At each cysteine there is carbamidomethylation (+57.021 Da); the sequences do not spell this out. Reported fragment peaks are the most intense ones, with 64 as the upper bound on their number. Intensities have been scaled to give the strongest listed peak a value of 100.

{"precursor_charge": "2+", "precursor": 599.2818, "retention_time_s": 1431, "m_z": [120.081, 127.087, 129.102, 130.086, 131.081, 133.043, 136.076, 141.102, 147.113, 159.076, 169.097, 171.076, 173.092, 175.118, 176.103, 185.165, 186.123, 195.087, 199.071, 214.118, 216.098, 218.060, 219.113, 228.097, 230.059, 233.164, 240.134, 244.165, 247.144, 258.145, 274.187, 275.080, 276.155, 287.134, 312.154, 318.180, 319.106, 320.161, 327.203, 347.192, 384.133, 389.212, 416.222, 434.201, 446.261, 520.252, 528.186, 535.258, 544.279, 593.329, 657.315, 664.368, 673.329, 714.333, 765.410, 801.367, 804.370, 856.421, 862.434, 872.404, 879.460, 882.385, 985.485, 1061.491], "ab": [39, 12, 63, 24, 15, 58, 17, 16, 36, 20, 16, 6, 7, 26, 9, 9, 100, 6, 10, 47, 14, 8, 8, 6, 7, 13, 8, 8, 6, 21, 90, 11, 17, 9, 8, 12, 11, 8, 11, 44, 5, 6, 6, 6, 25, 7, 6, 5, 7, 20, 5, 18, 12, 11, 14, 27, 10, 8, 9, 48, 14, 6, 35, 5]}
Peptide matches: {"TGCNTAFVAEK": "almost certain, 99%"}
Molecular formula: C50H80N14O18S
Explained intensity: 42%
Backbone bonds with an ion: 9 of 10
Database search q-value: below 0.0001
Source protein: tRNA pseudouridine synthase D (truD, B4F225)
Residues: 51-61
Taxon: Proteus mirabilis
Observed mass: 1196.549 Da
Order taken from the database: T1-G2
Fragment assignments: 120.081: immonium F, 129.102: y1-H2O, 130.086: y1-NH3, 131.081: a2, 133.043: immonium C(cam), 147.113: y1, 159.076: b2, 258.145: y2-H2O, 276.155: y2, 287.134: int(NTA), 318.180: int(AFV), 319.106: b3, 320.161: int(TAF), 347.192: y3, 434.201: int(NTAF), 446.261: y4, 520.252: y9++, 593.329: y5, 664.368: y6, 765.410: y7, 862.434: y8-NH3, 879.460: y8
Probable second peptide in the scan: NVIASGHMDVR, 2+, precursor 599.80. Ions: 175.118: y1, 214.118: b2, 274.187: y2, 327.203: b3, 389.212: y3, 657.315: y5, 714.333: y6, 801.367: y7, 872.404: y8, 985.485: y9

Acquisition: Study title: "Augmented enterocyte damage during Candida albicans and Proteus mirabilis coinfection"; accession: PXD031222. Species listed for the study: Candida albicans and Proteus mirabilis HI4320. Conditions of this sample: strain: HI4320; medium: KBM cell culture medium; treatment: none (unconditioned medium); time: 5 h. The peptides come from proteins digested with trypsin. The experiment used Q Exactive HF as its mass spectrometer.